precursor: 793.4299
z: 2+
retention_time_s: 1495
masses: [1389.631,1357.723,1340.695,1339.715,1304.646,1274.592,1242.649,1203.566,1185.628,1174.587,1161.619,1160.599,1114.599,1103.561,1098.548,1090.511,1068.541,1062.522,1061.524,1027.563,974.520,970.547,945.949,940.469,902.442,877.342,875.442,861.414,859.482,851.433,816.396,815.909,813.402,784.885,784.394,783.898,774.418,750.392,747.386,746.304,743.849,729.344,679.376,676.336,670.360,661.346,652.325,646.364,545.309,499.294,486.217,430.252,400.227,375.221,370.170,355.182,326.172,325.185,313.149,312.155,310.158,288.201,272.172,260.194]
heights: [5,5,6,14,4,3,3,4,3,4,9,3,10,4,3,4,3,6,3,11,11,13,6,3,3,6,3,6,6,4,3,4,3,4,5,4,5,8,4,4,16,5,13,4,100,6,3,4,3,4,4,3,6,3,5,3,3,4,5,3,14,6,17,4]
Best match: FVPGASGPVQFVQPR
Conf.: confident, 99%
Calculated mass: 1584.8413 Da
Error: +2.5 ppm
Matched intensity: 47%
Bond coverage: 11 of 14
Protein: Non-ribosomal peptide synthase MxcG (MXAN_3643, Q1D693)
Organism: Myxococcus xanthus
Labelled peaks:
y2 272.17
int(PGAS) 313.15
int(PVQ) 325.19
int(PGASG) 370.17
y3 400.23
y4 499.29
y5 646.36
y13-H2O++ 661.35
y13++ 670.36
y6 774.42
b10 940.47
y8 970.55
y9 1027.56
y10 1114.60
y11 1185.63
y12 1242.65
y13 1339.72

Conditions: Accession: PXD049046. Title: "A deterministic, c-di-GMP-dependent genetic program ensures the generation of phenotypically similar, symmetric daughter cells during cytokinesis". Organism(s): Myxococcus xanthus. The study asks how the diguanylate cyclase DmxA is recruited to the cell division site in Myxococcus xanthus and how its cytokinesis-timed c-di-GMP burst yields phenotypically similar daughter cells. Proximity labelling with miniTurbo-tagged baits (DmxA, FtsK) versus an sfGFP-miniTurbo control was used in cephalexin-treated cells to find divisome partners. Conditions of this sample: material: cells; treatment: biotin 100 µM and cephalexin 35 µg/ml; time: 4 h; medium: 1% CTT liquid medium; extract: streptavidin enrichment of biotinylated proteins, on-bead tryptic digest. Cleaved with trypsin. Measured on Orbitrap Exploris 480 (HCD).